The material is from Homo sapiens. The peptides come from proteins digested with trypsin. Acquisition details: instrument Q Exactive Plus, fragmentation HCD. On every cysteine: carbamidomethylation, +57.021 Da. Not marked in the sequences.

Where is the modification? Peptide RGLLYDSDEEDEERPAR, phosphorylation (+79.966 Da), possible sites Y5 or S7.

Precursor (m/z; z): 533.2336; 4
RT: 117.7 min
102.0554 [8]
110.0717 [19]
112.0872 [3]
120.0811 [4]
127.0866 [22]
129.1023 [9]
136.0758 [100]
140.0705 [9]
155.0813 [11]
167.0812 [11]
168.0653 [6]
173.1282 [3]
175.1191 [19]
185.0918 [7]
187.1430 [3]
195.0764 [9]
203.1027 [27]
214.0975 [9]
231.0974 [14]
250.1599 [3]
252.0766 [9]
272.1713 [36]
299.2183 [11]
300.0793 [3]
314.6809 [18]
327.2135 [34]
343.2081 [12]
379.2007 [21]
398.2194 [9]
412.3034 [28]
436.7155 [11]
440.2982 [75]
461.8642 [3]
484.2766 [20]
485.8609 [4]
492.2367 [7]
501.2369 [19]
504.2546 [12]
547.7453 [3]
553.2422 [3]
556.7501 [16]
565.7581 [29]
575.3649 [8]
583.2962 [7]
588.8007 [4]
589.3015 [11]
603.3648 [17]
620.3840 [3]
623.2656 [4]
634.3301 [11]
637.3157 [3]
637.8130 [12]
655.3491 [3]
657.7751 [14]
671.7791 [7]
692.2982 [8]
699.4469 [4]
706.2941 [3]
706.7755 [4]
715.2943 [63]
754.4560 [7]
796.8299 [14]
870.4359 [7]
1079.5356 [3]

The location is S7: RGLLYDS[+79.9663]DEEDEERPAR. The signal assigned to b5 at 603.3648 and y11++ at 706.7755 is compatible with S7 and not with Y5.

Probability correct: 99%
Fragment ions: E immonium at 102.0554; R-NH3 immonium at 112.0872; Y immonium at 136.0758; y1 at 175.1191; y4++ at 250.1599; a3 at 299.2183; y5++ at 314.6809; b3 at 327.2135; y3 at 343.2081; y6++ at 379.2007; a4 at 412.3034; y7++ at 436.7155; b4 at 440.2982; y8-H2O++ at 492.2367; y8++ at 501.2369; y9-H2O++ at 556.7501; y9++ at 565.7581; a5 at 575.3649; b5 at 603.3648; y10++ at 623.2656; y11-H3PO4++ at 657.7751; y11++ at 706.7755; y12-H3PO4++ at 715.2943; y13-H3PO4++ at 796.8299